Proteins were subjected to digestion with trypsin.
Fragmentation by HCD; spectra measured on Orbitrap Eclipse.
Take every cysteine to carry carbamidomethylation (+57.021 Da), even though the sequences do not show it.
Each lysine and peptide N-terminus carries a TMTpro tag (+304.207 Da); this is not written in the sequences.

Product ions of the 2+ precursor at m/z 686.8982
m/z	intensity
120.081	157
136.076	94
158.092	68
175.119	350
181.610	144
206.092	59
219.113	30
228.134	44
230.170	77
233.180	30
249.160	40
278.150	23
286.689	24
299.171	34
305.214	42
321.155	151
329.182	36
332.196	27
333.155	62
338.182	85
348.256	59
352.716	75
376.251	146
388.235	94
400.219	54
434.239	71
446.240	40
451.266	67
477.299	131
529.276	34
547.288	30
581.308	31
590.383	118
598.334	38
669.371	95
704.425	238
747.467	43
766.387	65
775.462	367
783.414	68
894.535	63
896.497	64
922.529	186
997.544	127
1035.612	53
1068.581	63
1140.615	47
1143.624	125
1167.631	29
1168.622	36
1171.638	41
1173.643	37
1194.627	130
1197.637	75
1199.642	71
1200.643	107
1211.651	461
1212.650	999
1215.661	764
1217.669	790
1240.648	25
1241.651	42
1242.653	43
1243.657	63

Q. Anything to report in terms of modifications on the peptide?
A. No, nothing to report.

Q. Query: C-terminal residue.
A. R, that is, arginine.

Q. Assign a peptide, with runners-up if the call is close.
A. ATLNAFLYR (confidence 99%)

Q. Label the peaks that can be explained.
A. y1+ 175.119 | y2+ 338.182 | y3+ 451.266 | y4+ 598.334 | y5+ 669.371 | y6+ 783.414 | y7+ 896.497 | y8+ 997.544 | b1+ 376.251 | b2+ 477.299 | b3+ 590.383 | b4+ 704.425 | b5+ 775.462 | b6+ 922.529 | b7+ 1035.612 | y1-NH3+ 158.092 | y2-NH3+ 321.155 | y3-NH3+ 434.239 | y4-NH3+ 581.308 | y6-NH3+ 766.387 | a1+ 348.256 | a5+ 747.467 | a6+ 894.535 | internal LNA 299.171 | internal TLN 329.182 | internal AFL 332.196 | internal NAF 333.155 | internal TLNA 400.219 | internal LNAF 446.240 | immonium F 120.081 | immonium Y 136.076 | cleaved tag 305.214

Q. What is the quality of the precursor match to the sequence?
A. Since the calculated m/z is 686.8990, the error works out to -1.2 ppm.

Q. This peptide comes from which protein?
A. ATPase family AAA domain-containing protein 3A (ATAD3A, Q9NVI7), residues 431 to 439 (not unique: other genes encoding it, 1).

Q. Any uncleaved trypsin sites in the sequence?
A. None present.

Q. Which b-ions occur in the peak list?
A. b1, b2, b3, b4, b5, b6 and b7.